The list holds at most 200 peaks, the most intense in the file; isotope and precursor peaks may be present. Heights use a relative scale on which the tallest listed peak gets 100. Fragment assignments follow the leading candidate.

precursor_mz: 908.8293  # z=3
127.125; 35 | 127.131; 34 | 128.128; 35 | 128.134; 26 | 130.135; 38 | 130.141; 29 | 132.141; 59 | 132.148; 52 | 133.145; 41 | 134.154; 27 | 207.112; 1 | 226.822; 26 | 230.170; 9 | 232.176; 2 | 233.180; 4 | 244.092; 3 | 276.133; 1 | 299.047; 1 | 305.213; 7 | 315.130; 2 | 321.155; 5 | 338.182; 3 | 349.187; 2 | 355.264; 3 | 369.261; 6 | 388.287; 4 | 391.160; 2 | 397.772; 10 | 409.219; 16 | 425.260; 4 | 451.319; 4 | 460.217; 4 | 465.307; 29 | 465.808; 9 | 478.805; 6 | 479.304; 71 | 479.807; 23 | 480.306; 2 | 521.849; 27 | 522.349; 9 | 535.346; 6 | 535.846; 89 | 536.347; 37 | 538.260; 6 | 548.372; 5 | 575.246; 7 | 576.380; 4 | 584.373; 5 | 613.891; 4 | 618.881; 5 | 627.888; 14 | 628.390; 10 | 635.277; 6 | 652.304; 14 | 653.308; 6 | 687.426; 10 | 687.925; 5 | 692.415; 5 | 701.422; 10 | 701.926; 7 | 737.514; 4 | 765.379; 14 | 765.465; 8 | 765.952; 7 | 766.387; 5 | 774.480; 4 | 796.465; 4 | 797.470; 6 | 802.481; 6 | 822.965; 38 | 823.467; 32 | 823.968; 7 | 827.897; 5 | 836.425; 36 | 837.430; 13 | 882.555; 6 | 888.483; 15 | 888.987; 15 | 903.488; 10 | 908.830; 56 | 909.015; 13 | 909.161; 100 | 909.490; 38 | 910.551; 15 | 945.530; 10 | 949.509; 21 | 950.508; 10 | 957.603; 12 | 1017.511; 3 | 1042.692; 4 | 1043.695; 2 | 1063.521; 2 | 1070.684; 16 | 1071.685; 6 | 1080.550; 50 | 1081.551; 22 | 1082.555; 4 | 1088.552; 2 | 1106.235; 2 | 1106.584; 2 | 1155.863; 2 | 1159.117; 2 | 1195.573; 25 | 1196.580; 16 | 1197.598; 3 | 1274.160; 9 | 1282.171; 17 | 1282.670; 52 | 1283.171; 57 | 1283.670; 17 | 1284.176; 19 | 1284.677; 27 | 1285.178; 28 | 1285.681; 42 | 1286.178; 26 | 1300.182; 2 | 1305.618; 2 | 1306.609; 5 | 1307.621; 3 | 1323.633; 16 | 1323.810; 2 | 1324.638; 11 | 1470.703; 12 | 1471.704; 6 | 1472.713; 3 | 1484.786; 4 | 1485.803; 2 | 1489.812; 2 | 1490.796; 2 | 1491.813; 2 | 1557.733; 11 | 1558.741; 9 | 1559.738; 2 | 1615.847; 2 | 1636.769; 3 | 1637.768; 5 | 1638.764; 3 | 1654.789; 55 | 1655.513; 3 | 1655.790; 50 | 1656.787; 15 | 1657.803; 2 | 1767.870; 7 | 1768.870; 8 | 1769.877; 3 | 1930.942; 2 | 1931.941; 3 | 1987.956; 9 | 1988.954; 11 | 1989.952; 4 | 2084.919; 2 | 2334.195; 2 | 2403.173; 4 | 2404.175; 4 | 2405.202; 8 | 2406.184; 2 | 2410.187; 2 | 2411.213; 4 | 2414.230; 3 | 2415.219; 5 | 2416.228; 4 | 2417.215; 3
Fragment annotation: y2 (338.182) | y3 (409.219) | y4 (538.260) | y5 (652.304) | y7 (836.425) | y8 (949.509) | y9 (1080.550) | y10 (1195.573) | y11 (1323.633) | y12 (1470.703) | y13 (1557.733) | y14 (1654.789) | y14^2 (827.897) | y15 (1767.870) | y16 (1930.942) | y17 (1987.956) | b1 (737.514) | b1^2 (369.261) | b2^2 (397.772) | b3 (957.603) | b3^2 (479.304) | b4 (1070.684) | b4^2 (535.846) | b5^2 (584.373) | b6^2 (627.888) | b7^2 (701.422) | b9^2 (822.965) | b10^2 (888.483) | y2-NH3 (321.155) | y5-NH3 (635.277) | y9-NH3 (1063.521) | y11-H2O (1305.618) | y11-NH3 (1306.609) | y14-H2O (1636.769) | y14-NH3 (1637.768) | b6-H2O^2 (618.881) | b7-H2O^2 (692.415) | a4 (1042.692) | p^3 (908.830) | QD internal (244.092) | FQ internal (276.133) | NEA internal (315.130) | FQD internal (391.160) | PSFQ internal (460.217) | PSFQD internal (575.246) | cleaved tag (305.213) | reporter ion (127.125) | reporter ion (127.131) | reporter ion (128.128) | reporter ion (128.134) | reporter ion (130.135) | reporter ion (130.141) | reporter ion (132.141) | reporter ion (132.148) | reporter ion (133.145) | reporter ion (134.154) | b3^2+i (479.807) | b3^2+2i (480.306) | b4^2+i (536.347) | b6^2+i (628.390) | y5+i (653.308) | b7^2+i (701.926) | b9^2+i (823.467) | b9^2+2i (823.968) | y7+i (837.430) | b10^2+i (888.987) | p^3+i (909.161) | p^3+2i (909.490) | y8+i (950.508) | a4+i (1043.695) | b4+i (1071.685) | y9+i (1081.551) | y9+2i (1082.555) | y10+i (1196.580) | y11-NH3+i (1307.621) | y11+i (1324.638) | y12+i (1471.704) | y12+2i (1472.713) | y13+i (1558.741) | y13+2i (1559.738) | y14-NH3+i (1638.764) | y14+i (1655.790) | y14+2i (1656.787) | y14+3i (1657.803) | y15+i (1768.870) | y15+2i (1769.877) | y16+i (1931.941) | y17+i (1988.954) | y17+2i (1989.952)
Call: [+304.2071]-K[+304.2071]GYLPSFQDMLAINEAYR 99%
Calculated monoisotopic mass: 2723.4602 Da | Precursor error: +2.2 ppm | Explained intensity: 71% | Backbone bonds with an ion: 15 of 17 | Protein's organism: Bdellovibrio bacteriovorus | Neutral mass: 2723.466 Da

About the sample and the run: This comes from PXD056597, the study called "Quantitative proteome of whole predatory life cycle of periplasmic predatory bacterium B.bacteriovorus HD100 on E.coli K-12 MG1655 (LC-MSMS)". Material from Bdellovibrio bacteriovorus HD100 was analysed. Conditions of this sample: strain: HD100 and K-12 MG1655; material: cell pellet; genotype: wild type; medium: Ca/HEPES buffer. The protease here was trypsin. The mass spectrometer was Orbitrap Fusion Lumos.